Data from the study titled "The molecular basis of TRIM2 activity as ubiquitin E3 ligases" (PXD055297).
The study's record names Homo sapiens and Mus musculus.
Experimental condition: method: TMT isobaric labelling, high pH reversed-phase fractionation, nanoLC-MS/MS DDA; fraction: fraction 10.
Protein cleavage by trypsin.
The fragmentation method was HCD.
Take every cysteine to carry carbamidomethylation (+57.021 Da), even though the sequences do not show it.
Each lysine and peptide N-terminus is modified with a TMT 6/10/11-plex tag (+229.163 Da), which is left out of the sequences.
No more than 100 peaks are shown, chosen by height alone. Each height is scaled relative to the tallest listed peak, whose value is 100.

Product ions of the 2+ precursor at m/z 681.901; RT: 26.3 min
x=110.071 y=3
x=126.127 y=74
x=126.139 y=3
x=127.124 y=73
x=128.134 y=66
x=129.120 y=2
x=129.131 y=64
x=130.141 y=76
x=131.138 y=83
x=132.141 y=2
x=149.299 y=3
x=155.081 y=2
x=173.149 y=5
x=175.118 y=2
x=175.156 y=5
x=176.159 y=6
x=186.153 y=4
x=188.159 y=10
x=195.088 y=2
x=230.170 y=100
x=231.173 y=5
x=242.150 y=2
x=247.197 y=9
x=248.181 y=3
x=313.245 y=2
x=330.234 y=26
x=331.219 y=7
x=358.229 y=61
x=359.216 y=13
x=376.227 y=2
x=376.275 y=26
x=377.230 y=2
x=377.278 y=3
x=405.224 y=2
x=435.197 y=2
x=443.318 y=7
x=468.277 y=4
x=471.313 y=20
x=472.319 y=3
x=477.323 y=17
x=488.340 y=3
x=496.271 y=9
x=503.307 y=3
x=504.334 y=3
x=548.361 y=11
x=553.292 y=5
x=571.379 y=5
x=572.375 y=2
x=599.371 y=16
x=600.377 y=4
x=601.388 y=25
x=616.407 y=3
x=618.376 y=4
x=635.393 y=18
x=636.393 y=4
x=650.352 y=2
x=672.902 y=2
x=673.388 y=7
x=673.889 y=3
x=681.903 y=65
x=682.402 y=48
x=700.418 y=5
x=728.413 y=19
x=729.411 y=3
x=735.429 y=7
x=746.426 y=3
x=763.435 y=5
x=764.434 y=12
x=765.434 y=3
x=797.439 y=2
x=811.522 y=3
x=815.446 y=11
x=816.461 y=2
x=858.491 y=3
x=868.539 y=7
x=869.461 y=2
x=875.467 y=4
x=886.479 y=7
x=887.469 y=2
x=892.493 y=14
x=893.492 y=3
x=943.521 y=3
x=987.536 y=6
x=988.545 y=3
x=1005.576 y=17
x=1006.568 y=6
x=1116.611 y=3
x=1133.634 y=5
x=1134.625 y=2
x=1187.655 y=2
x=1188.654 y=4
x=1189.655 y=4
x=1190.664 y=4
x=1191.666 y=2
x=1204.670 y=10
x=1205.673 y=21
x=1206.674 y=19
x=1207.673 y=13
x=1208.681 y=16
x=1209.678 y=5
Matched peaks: y1 376.28; y2 477.32; y3 548.36; y4 635.39; y5 764.43; y6 892.49; y7 1005.58; b1 358.23; b2 471.31; b3 599.37; b4 728.41; b5 815.45; b6 886.48; b7 987.54; y5-H2O 746.43; y6-NH3 875.47; b5-H2O 797.44; b6-NH3 869.46; a1 330.23; a2 443.32; a3 571.38; a4 700.42; a6 858.49; parent-H2O++ 672.90; parent-NH3++ 673.39; parent++ 681.90; LQ internal 242.15; cleaved tag 230.17; reporter 126.13; reporter 127.12; reporter 128.13; reporter 129.13; reporter 130.14; reporter 131.14; reporter M+1 132.14; cleaved tag M+1 231.17; y1 M+1 377.28; b2 M+1 472.32; b3 M+1 600.38; y4 M+1 636.39; parent-NH3++ M+1 673.89; parent++ M+1 682.40; b4 M+1 729.41; y5 M+1 765.43; y6 M+1 893.49; b7 M+1 988.55
Proposed sequence: QLQESATK
Posterior probability: 0.99
Chemical formula: C53[13C]8H105N13[15N]2O19 | Theoretical neutral mass: 1361.7920 Da | Cleavages seen: 7 of 7 | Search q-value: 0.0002 | From protein: HAUS augmin-like complex subunit 7 (Haus7, Q8BKT8) | Position in protein: 219-226 | Taxon: Mus musculus